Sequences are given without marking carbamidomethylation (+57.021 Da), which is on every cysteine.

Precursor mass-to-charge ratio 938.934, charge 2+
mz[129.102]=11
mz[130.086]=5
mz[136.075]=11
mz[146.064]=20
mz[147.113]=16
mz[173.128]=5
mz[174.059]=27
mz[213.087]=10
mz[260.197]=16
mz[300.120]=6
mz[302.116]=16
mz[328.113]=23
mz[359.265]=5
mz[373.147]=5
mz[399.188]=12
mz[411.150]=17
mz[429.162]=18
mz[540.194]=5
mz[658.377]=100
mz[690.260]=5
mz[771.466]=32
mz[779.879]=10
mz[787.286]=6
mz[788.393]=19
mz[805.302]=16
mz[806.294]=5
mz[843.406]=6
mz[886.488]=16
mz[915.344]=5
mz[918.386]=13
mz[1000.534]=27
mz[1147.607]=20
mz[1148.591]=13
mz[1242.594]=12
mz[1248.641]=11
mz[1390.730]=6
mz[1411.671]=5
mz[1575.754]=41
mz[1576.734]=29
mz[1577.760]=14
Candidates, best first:
  [+42.0106]-MQPDDTFNDLPSDVLK (confident)
Mods: acetylation on the N-terminus; Formula: C81H125N19O30S; Calculated mass: 1875.8560 Da; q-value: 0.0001; Species: Giardia intestinalis; Order not fixed by the main ion series: P3-D5, P11-D13
Marked peaks: 129.102 y1-H2O, 130.086 y1-NH3, 146.064 a1, 147.113 y1, 174.059 b1, 213.087 internal-PD, 260.197 y2, 300.120 internal-PSD, 302.116 b2, 328.113 internal-PDD, 359.265 y3, 399.188 internal-PSDV, 429.162 internal-PDDT, 658.377 y6, 771.466 y7, 843.406 y15-H2O(2+), 886.488 y8, 1000.534 y9, 1147.607 y10, 1248.641 y11, 1575.754 y14

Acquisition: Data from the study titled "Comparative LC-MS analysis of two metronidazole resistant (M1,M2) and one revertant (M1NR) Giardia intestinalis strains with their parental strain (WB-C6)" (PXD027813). The biological material was derived from Giardia lamblia ATCC 50803. Conditions of this sample: material: trophozoite cells; medium: TYI-S-33; strain: WB-C6; genotype: parental, metronidazole sensitive. The proteins had been digested by trypsin. These are HCD spectra acquired on Q Exactive Plus.